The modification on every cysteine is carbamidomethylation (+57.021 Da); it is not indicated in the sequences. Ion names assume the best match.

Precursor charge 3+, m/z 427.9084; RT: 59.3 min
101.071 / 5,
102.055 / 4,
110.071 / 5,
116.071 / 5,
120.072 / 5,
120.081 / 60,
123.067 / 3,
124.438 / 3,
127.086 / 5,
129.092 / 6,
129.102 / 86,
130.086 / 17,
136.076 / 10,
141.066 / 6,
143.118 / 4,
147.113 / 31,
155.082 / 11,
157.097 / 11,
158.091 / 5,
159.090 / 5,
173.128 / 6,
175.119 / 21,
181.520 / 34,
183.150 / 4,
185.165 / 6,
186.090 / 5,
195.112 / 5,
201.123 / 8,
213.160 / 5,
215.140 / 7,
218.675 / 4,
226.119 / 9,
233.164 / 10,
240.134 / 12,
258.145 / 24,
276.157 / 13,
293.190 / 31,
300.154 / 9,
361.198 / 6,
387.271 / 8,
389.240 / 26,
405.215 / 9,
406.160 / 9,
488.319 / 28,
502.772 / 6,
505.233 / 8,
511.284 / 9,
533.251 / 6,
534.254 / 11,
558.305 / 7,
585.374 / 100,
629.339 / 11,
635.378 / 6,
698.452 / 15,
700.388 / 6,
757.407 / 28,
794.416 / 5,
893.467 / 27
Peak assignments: 147.113 (y1 +K), 276.157 (y2 +E), 389.240 (y3 +L), 635.378 (y5 +FV), 511.284 (y8²⁺ +KEE), 794.416 (b6), 893.467 (b7 +V), 129.102 (y1-H2O), 130.086 (y1-NH3), 258.145 (y2-H2O), 502.772 (y8-NH3²⁺), 629.339 (b5-H2O), 233.164 (a2), 405.215 (internal FKE), 406.160 (internal EEF), 505.233 (internal EEFV), 534.254 (internal FKEE), 102.055 (Imm-E), 120.081 (Imm-F)
Candidate: LFKEEFVLEK (0.99)
Modified residues: none
Theoretical neutral mass: 1280.7016 Da
Matched intensity: 45%
Cleavages seen: 6 of 9
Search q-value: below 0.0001
Protein match: LETM1 family protein (TGME49_288400, S8EWP8)
Position in protein: 480-489
Observed mass: 1280.703 Da

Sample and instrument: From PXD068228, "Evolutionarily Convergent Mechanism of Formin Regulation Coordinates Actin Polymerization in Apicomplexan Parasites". Organism(s): Toxoplasma gondii ME49. Conditions of this sample: strain: ME49; extract: in-gel tryptic digest. Protein cleavage by trypsin. The measurements were made on Orbitrap Eclipse.